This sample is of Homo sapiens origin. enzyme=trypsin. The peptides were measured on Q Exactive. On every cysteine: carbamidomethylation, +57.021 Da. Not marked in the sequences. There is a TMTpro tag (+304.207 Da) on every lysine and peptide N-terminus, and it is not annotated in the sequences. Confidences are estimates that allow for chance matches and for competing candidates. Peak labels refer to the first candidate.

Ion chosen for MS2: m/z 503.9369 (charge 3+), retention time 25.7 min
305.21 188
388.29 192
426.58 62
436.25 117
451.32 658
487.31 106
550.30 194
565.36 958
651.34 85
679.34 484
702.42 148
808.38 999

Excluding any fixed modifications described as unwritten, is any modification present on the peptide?
Modifications to report: none.

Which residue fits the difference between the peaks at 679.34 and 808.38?
The distance between the peaks is 129.04, which fits the residue mass of glutamate (E), 129.04.

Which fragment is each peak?
y1 +K 451.32, y2 +N 565.36, y3 +H 702.42, b1 +M 436.25, b2 +N 550.30, b3 +E 679.34, b4 +E 808.38, a3 651.34

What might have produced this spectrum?
MNEEHNK
Chance of being right: 0.99

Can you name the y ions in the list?
y1, y2 and y3.

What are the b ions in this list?
b1, b2, b3 and b4.

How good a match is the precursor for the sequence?
The m/z should be 503.9374 in theory, so the error is -0.9 ppm.

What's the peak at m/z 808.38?
m/z 808.38 is assigned as b4, that is, the first 4 residues (MNEE), charge 1+.